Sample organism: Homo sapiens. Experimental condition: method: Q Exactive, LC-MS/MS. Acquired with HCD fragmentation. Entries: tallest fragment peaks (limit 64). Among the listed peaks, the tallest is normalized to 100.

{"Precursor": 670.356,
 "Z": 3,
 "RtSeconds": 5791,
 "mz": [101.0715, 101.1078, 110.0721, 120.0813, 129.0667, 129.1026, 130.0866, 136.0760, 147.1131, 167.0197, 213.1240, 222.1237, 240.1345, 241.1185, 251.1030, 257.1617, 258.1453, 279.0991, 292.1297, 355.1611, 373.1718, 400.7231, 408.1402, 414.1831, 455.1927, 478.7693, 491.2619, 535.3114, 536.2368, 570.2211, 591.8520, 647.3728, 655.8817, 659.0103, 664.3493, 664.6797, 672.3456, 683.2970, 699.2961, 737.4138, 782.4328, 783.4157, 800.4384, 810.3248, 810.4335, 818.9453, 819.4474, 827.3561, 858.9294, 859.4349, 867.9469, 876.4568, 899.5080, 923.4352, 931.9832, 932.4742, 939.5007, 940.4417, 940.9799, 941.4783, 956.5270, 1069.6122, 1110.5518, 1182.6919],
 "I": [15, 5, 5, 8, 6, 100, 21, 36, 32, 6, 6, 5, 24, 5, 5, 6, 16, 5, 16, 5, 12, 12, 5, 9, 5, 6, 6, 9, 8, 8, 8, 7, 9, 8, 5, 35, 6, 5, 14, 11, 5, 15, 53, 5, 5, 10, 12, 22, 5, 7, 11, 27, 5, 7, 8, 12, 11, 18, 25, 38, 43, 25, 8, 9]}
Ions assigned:
- 101.0715: Q immonium
- 101.1078: a1
- 129.1026: y1-H2O
- 130.0866: y1-NH3
- 136.0760: Y immonium
- 147.1131: y1
- 240.1345: b2-H2O
- 241.1185: b2-NH3
- 251.1030: int DY-CO
- 257.1617: y2-H2O
- 258.1453: b2
- 279.0991: int DY
- 292.1297: int YQ
- 355.1611: b3-H2O
- 373.1718: b3
- 400.7231: y7++
- 408.1402: int EDY
- 414.1831: b6++
- 455.1927: int YYQ
- 478.7693: y9++
- 535.3114: y10++
- 536.2368: b4
- 570.2211: int DYYQ
- 591.8520: y11++
- 647.3728: y12-NH3++
- 655.8817: y12++
- 664.3493: p-H2O+++
- 664.6797: p-NH3+++
- 699.2961: b5
- 737.4138: y13++
- 782.4328: y7-H2O
- 783.4157: y7-NH3
- 800.4384: y7
- 810.3248: b6-NH3
- 810.4335: y14-NH3++
- 818.9453: y14++
- 819.4474: y14++ 13C
- 827.3561: b6
- 859.4349: b15-NH3++
- 867.9469: b15++
- 876.4568: y15++
- 899.5080: y8
- 931.9832: b16++
- 932.4742: y16-NH3++
- 939.5007: y9-NH3
- 940.4417: b7
- 940.9799: y16++
- 941.4783: y16++ 13C
- 956.5270: y9
- 1069.6122: y10
- 1110.5518: b9
- 1182.6919: y11
Sequence: KEDYYQILGVPRNASQK [0.99]
Monoisotopic mass: 2008.0378 Da
Protein: DnaJ homolog subfamily A member 3, mitochondrial (DNAJA3, Q96EY1)
Residues: 91-107
Neutral mass: 2008.046 Da
Order not fixed by the main ion series: P11-S15